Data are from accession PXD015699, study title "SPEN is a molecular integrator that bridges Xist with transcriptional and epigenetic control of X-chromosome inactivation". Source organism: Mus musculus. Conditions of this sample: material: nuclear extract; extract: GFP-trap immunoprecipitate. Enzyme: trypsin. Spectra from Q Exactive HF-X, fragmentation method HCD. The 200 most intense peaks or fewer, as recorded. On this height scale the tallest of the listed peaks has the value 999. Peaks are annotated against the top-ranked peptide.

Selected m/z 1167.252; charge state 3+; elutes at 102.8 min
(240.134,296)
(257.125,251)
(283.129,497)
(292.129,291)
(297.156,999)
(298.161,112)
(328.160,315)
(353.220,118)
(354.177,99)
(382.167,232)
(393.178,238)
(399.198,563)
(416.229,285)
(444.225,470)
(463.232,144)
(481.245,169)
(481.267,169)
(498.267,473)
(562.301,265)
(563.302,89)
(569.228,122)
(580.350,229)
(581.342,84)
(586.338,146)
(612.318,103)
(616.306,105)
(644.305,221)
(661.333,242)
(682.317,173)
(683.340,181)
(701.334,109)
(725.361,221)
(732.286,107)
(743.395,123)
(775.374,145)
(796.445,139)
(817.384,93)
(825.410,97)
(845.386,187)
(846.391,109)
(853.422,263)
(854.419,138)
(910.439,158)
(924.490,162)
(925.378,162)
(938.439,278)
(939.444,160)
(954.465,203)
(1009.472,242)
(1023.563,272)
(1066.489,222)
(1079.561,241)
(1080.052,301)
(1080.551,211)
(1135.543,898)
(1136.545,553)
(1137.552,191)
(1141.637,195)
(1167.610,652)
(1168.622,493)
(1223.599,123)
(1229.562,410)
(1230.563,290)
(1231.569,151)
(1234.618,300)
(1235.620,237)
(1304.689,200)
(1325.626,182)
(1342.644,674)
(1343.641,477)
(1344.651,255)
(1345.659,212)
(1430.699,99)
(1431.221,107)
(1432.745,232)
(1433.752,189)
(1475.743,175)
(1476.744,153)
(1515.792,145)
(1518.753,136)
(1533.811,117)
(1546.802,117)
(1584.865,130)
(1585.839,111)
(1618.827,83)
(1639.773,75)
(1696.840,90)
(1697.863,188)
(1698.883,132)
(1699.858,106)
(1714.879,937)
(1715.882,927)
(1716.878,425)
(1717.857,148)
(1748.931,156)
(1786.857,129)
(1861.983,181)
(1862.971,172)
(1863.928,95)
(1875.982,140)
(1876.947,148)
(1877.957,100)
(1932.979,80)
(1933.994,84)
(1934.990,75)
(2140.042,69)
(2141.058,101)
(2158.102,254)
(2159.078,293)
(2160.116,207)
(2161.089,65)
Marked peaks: [(283.13, "y2"), (1135.54, "y9"), (1234.62, "y10"), (1475.74, "y12"), (1546.80, "y13"), (1714.88, "y15"), (1932.98, "y17"), (2158.10, "y19"), (1079.56, "y19^2"), (257.13, "b3"), (328.16, "b4"), (399.20, "b5"), (498.27, "b6"), (661.33, "b7"), (775.37, "b9"), (938.44, "b10"), (1009.47, "b11"), (1066.49, "b12"), (1229.56, "b13"), (1342.64, "b14"), (393.18, "y3-H2O"), (1697.86, "y15-NH3"), (2141.06, "y19-NH3"), (382.17, "b5-NH3"), (481.25, "b6-NH3"), (644.31, "b7-NH3"), (701.33, "b8-NH3"), (1325.63, "b14-NH3"), (910.44, "a10"), (240.13, "internal PAA"), (292.13, "internal YQ"), (297.16, "internal PQA"), (353.22, "internal PAAL"), (444.23, "internal PQAF"), (463.23, "internal PIHD"), (562.30, "internal PIHDV"), (580.35, "internal PAALQV"), (612.32, "internal PQAFPA"), (725.36, "internal PIHDVY"), (298.16, "internal PQA iso1"), (563.30, "internal PIHDV iso1"), (939.44, "b10 iso1"), (1136.55, "y9 iso1"), (1137.55, "y9 iso2"), (1230.56, "b13 iso1"), (1231.57, "b13 iso2"), (1235.62, "y10 iso1"), (1343.64, "b14 iso1"), (1344.65, "b14 iso2"), (1345.66, "b14 iso3"), (1476.74, "y12 iso1"), (1715.88, "y15 iso1"), (1716.88, "y15 iso2"), (1933.99, "y17 iso1"), (1934.99, "y17 iso2")]
Peptide matches:
#1 NAAAAVYGGYAGYIPQAFPAALQVPIHDVYQTY 99%
Elemental formula: C165H235N39O46
Cleavages seen: 18 of 32
Organism: Mus musculus